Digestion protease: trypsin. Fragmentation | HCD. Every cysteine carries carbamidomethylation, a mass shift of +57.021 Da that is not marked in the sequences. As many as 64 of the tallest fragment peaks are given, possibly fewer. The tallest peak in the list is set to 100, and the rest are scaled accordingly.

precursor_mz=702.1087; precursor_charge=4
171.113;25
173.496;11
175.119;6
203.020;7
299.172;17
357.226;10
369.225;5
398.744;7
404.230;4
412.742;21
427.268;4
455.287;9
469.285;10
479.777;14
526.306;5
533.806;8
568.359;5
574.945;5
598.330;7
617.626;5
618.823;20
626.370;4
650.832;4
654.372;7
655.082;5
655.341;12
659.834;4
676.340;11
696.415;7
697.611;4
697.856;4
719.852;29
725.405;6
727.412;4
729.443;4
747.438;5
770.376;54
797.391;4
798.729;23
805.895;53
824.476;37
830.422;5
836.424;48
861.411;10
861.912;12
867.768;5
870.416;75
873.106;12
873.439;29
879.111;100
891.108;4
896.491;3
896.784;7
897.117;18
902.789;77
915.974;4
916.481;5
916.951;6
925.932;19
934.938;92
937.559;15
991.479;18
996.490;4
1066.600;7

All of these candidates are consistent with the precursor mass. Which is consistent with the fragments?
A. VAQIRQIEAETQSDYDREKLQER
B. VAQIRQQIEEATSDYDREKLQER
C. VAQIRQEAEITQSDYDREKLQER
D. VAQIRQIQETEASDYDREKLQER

B - VAQIRQQIEEATSDYDREKLQER.

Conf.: near certain
Explained peaks: [(171.11, "b2"), (175.12, "y1"), (299.17, "b3"), (404.23, "b7-NH3^2"), (412.74, "b7^2"), (469.29, "b8^2"), (479.78, "y7^2"), (533.81, "b9^2"), (568.36, "b5"), (598.33, "b10^2"), (618.82, "y9^2"), (676.34, "y10^2"), (696.42, "b6"), (697.61, "prec-H2O^4"), (697.86, "prec-NH3^4"), (719.85, "y11^2"), (770.38, "y12^2"), (798.73, "y19^3"), (805.90, "y13^2"), (824.48, "b7"), (836.42, "y20^3"), (861.41, "y14-H2O^2"), (861.91, "y14-H2O^2 M+1"), (870.42, "y14^2"), (879.11, "y21^3"), (902.79, "y22^3"), (925.93, "y15-H2O^2"), (934.94, "y15^2"), (937.56, "b8"), (991.48, "y16^2"), (1066.60, "b9")]